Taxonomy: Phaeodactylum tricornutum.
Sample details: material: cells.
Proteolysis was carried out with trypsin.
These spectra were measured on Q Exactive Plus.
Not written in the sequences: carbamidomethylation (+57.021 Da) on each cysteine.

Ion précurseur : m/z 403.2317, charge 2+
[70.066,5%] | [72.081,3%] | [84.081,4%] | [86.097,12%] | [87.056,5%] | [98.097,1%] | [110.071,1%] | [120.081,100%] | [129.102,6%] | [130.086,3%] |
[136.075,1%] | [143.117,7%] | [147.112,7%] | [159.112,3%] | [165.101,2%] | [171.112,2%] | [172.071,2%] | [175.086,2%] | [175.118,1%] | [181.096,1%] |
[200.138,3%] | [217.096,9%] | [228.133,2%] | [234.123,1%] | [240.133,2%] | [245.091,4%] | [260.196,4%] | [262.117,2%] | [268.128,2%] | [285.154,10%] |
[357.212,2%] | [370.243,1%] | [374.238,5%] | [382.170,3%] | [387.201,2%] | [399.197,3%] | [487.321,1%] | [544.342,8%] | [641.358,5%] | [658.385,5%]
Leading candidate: FNGLNIK, 0.99
Mods: none | Elemental formula: C37H60N10O10 | Calculated mass: 804.4494 Da | Mass error: -0.7 ppm | Bond coverage: 6 of 6 | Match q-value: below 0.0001 | Protein's organism: Phaeodactylum tricornutum | Observed mass: 804.449 Da | Order taken from the database: none
Labelled peaks: [(147.112, "y1"), (260.196, "y2"), (374.238, "y3"), (487.321, "y4"), (544.342, "y5"), (658.385, "y6"), (262.117, "b2"), (129.102, "y1-H2O"), (130.086, "y1-NH3"), (357.212, "y3-NH3"), (641.358, "y6-NH3"), (245.091, "b2-NH3"), (234.123, "a2"), (143.117, "int(GL-CO)"), (171.112, "int(GL)"), (172.071, "int(NG)"), (200.138, "int(LN-CO)"), (228.133, "int(LN)"), (285.154, "int(NGL)"), (399.197, "int(NGLN)"), (84.081, "immonium K-NH3"), (86.097, "immonium L/I"), (87.056, "immonium N"), (120.081, "immonium F")]